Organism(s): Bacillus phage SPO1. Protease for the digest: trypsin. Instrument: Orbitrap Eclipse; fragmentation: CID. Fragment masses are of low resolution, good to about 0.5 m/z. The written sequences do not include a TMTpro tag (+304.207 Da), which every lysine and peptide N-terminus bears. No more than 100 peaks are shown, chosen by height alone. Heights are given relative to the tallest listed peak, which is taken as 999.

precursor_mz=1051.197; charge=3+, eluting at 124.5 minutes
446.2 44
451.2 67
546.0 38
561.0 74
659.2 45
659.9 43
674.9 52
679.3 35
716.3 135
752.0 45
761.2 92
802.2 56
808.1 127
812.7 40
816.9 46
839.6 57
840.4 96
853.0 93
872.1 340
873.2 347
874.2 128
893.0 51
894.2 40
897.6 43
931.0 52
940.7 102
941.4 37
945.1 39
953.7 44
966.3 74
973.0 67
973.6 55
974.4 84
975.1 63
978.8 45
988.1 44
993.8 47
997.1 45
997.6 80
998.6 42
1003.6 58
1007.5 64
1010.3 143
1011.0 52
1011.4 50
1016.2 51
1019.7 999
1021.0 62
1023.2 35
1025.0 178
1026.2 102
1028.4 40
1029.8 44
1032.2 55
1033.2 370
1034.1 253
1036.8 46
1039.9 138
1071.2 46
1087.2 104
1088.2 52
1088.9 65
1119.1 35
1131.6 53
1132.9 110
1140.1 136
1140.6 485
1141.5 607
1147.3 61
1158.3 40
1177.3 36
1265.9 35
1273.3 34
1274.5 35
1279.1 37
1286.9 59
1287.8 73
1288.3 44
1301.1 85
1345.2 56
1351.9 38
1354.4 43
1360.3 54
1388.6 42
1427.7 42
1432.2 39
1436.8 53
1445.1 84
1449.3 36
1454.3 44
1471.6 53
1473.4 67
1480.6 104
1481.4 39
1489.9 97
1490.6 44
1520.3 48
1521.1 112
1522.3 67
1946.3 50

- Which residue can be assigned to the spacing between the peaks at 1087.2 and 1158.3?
  It works out to 71.1, which fits alanine (A) (residue mass 71.0).

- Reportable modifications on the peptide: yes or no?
  None to report.

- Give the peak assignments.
  * 446.2 = y4
* 561.0 = y5
* 872.1 = y8
* 1087.2 = y10
* 1158.3 = y11
* 931.0 = y19 2+
* 974.4 = y20 2+
* 659.2 = b3
* 716.3 = b4
* 1147.3 = b8
* 840.4 = b15 2+
* 940.7 = b17 2+
* 997.6 = b18 2+
* 1033.2 = b19 2+
* 1140.6 = b21 2+
* 1141.5 = y11-NH3
* 1028.4 = b7-H2O
* 1274.5 = b10-NH3
* 1445.1 = b27-H2O 2+ or b27-NH3 2+
* 1480.6 = b28-H2O 2+ or b28-NH3 2+
* 1088.2 = y10 isotope

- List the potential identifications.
  QLLGSNETGSSAAGTNSNANTPTLDSLAR
Assignment confidence: high, 99%